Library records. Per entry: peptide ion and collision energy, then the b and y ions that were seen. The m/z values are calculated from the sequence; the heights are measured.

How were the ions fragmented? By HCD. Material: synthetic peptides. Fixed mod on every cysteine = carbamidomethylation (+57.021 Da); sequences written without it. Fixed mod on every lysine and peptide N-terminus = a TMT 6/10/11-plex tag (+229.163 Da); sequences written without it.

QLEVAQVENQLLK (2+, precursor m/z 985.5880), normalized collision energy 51
358.229 : 100% b1
600.355 : 72% b3
471.313 : 38% b2
699.424 : 21% b4
376.276 : 16% y1
770.461 : 12% b5
489.360 : 6% y2
898.520 : 5% b6
602.444 : 2% y3

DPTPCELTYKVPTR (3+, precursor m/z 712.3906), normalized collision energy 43
345.197 : 100% b1
543.298 : 40% b3
175.119 : 31% y1
373.219 : 27% y3
796.937 : 12% y11 2+
442.250 : 10% b2
472.288 : 8% y4
929.424 : 6% b6
1093.657 : 5% y7
603.874 : 4% y8 2+
800.381 : 4% b5
992.609 : 4% y6
496.808 : 3% y6 2+
847.461 : 3% y12 2+
895.987 : 3% y13 2+
1206.741 : 3% y8
276.167 : 2% y2
415.276 : 2% y5 2+
547.332 : 2% y7 2+
668.395 : 2% y9 2+
748.411 : 2% y10 2+
832.442 : 2% b10 2+
1042.508 : 1% b7
1335.783 : 1% y9
1495.814 : 1% y10
1592.867 : 1% y11

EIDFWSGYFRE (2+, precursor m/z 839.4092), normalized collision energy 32
1091.495 : 100% y8
587.324 : 77% b3
359.213 : 34% b1
1319.605 : 32% y10
734.392 : 26% b4
765.883 : 26% b10 2+
1064.525 : 25% b7
1206.521 : 24% y9
1227.588 : 22% b8
944.426 : 18% y7
920.472 : 16% b5
1007.504 : 15% b6
472.297 : 14% b2
758.347 : 12% y6
671.315 : 7% y5
1374.657 : 7% b9
304.162 : 3% y2

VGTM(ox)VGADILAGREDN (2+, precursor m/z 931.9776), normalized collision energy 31
865.951 : 100% b15 2+
887.458 : 87% y8
329.239 : 80% b1
976.497 : 40% b8
487.308 : 27% b3
386.260 : 20% b2
590.253 : 13% y5
634.343 : 13% b4
661.290 : 13% y6
733.412 : 13% b5
743.916 : 13% b13 2+
774.374 : 13% y7
1130.544 : 13% y11
808.437 : 7% b14 2+
1089.581 : 7% b9
1229.612 : 7% y12